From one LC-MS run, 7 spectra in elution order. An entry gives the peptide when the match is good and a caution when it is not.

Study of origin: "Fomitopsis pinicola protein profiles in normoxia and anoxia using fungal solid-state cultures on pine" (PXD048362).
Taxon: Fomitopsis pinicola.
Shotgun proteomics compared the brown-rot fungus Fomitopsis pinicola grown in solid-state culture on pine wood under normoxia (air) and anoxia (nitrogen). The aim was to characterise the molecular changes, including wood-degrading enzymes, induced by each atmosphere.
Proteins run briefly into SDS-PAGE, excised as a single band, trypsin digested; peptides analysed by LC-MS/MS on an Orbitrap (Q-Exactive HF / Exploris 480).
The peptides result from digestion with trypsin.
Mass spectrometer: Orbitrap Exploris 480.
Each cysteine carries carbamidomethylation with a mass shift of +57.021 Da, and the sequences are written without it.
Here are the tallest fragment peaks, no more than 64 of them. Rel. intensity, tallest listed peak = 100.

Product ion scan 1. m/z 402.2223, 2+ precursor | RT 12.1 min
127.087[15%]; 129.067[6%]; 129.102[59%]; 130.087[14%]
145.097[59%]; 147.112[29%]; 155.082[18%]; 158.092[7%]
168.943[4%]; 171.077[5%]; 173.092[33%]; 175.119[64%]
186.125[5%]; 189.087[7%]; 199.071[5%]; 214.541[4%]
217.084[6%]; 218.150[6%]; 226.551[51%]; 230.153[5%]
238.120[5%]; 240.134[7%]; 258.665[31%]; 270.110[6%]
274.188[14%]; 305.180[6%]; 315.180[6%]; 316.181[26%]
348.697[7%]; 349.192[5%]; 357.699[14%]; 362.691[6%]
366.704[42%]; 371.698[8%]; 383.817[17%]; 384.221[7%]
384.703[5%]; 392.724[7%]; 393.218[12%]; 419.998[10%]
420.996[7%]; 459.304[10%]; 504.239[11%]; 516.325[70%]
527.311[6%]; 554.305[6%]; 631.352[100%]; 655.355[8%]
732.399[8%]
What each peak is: [(175.119, "y1"), (274.188, "y2"), (459.304, "y4"), (230.153, "y4^2"), (516.325, "y5"), (258.665, "y5^2"), (631.352, "y6"), (316.181, "y6^2"), (732.399, "y7"), (366.704, "y7^2"), (173.092, "b2"), (158.092, "y1-NH3"), (357.699, "y7-H2O^2"), (155.082, "b2-H2O"), (270.110, "b3-H2O"), (145.097, "a2"), (393.218, "p-H2O^2"), (186.125, "int GK"), (189.087, "int TD-CO"), (199.071, "int TD-H2O"), (217.084, "int TD")]
Proposed peptides:
- ATDGGKVR: high, 95%
Mods: none | Mass error: +0.4 ppm

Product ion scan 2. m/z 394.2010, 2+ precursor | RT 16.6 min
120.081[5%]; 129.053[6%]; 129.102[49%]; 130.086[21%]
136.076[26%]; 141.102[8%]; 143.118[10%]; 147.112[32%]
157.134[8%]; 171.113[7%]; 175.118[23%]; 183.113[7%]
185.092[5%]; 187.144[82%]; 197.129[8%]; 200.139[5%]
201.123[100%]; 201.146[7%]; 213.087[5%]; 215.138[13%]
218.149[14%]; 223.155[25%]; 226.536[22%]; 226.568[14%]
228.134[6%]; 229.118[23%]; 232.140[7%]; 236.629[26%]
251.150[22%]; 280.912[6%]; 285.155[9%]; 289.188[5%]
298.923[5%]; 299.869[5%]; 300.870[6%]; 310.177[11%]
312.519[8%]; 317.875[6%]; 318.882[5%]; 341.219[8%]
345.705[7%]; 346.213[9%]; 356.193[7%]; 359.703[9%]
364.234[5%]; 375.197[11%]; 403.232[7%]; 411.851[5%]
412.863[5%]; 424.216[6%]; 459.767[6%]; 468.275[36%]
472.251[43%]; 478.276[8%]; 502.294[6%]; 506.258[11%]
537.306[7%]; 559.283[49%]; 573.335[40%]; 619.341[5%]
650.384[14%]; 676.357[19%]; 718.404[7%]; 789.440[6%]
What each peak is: [(175.118, "y1"), (375.197, "y3"), (472.251, "y4"), (236.629, "y4^2"), (559.283, "y5"), (229.118, "b2"), (201.123, "a2")]
Proposed peptides:
- DLSPAER: very low, 30%

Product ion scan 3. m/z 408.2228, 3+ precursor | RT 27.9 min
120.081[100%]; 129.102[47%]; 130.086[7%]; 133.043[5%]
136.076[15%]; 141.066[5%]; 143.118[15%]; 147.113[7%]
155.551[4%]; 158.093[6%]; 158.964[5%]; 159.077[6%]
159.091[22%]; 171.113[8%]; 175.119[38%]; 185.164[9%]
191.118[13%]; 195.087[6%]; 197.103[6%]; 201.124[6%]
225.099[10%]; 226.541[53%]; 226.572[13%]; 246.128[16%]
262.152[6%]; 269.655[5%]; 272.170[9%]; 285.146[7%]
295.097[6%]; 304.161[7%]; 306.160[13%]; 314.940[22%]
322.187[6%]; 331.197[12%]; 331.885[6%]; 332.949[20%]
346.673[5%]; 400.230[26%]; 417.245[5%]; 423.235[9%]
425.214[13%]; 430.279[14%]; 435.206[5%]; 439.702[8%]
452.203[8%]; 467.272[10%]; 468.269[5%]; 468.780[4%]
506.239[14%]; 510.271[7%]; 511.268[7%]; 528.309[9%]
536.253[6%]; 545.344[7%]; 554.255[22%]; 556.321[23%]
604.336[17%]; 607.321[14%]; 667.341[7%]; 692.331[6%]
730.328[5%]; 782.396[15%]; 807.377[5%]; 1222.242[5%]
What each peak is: [(175.119, "y1"), (262.152, "y2"), (425.214, "y3"), (554.255, "y4"), (667.341, "y5"), (556.321, "b6"), (158.093, "y1-NH3"), (197.103, "b2-NH3"), (467.272, "b5-H2O"), (269.655, "b6-H2O^2"), (136.076, "Y immonium")]
Proposed peptides:
- RGGITALEYSR: high, 95%
Mods: none | Mass error: -0.0 ppm

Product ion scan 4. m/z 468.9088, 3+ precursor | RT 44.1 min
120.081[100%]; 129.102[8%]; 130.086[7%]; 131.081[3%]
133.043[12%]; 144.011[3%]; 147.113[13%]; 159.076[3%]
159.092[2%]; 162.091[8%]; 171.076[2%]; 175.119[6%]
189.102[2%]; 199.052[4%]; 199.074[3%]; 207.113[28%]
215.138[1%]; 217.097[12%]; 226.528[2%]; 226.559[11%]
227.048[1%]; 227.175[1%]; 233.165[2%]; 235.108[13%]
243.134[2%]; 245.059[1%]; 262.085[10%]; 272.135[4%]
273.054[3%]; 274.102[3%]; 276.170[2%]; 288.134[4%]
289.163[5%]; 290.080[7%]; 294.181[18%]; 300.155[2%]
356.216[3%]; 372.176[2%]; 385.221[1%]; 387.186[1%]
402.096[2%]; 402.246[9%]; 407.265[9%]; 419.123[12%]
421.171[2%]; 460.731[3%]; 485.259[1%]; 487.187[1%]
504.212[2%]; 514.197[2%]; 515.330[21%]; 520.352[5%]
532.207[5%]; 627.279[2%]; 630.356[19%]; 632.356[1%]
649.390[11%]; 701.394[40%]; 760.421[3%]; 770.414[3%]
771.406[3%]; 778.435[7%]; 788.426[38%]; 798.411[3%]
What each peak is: [(147.113, "y1"), (131.081, "y2^2"), (632.356, "y6"), (760.421, "y8"), (387.186, "b8^2"), (129.102, "y1-H2O"), (130.086, "y1-NH3"), (133.043, "C(cam) immonium")]
Proposed peptides:
- LRTCGGAGASGRNK: very low, 30%
Apparently also in the isolation window: FSADLINR, charge 2, m/z 468.25; its peaks: y1 175.119, b2 235.108, y2 289.163, y3 402.246, b4 421.171, y4 515.330, y5 630.356, y6 701.394, y7 788.426

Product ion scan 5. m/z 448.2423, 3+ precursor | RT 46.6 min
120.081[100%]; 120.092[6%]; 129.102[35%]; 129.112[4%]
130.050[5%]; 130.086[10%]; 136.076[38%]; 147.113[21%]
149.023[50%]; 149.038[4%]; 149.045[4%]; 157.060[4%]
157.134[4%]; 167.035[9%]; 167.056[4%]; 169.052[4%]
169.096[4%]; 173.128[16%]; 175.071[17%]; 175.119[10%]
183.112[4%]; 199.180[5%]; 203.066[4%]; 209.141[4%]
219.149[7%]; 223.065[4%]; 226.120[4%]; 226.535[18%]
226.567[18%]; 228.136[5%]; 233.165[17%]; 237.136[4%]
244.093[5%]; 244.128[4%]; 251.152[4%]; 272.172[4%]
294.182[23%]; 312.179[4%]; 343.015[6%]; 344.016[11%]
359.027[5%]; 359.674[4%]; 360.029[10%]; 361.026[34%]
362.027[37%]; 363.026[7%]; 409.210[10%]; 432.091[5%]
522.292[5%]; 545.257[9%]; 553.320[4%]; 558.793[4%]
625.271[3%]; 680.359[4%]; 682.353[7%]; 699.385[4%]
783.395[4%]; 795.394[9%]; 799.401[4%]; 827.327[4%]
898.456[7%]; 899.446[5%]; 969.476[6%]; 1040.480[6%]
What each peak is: [(175.119, "y1"), (312.179, "y2"), (553.320, "y4"), (969.476, "y8"), (233.165, "a2"), (120.081, "F immonium"), (129.112, "R immonium")]
Proposed peptides:
- FILADTEQLHR: low, 55%
Apparently also in the isolation window: DSDKVYNLDFK, charge 3, m/z 448.55; its peaks: y1 147.113, b2 203.066, y2 294.182, y3 409.210, y4 522.292, b5 545.257, y6 799.401

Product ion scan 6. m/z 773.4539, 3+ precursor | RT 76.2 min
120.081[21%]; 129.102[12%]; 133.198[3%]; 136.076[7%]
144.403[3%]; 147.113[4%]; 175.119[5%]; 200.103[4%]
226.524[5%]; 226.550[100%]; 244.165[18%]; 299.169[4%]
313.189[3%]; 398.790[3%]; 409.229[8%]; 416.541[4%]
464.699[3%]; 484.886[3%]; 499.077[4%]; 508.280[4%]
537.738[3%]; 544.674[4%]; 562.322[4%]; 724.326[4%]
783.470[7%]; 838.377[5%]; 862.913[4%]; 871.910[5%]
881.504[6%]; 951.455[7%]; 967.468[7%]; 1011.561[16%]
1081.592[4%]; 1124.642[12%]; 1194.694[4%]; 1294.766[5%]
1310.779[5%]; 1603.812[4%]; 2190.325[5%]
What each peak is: [(147.113, "y1"), (244.165, "y2"), (881.504, "y8"), (1124.642, "y10"), (783.470, "b7"), (129.102, "y1-H2O"), (120.081, "b2-NH3^2"), (299.169, "int LGQ"), (313.189, "int VNV")]
Proposed peptides:
- VREIATILGQLDKPIDVNVPK: high, 90%
Mods: none | Mass error: +1.3 ppm

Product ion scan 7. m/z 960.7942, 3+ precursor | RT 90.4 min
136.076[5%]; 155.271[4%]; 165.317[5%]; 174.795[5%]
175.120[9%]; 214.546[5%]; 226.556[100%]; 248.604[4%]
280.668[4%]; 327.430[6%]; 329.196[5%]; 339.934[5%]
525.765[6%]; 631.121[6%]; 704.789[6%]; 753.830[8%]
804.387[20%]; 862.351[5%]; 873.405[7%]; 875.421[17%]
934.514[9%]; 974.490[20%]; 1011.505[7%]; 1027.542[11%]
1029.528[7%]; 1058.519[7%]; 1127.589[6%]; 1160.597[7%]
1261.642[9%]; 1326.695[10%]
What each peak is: no ion series assigned
Proposed peptides: no reliable match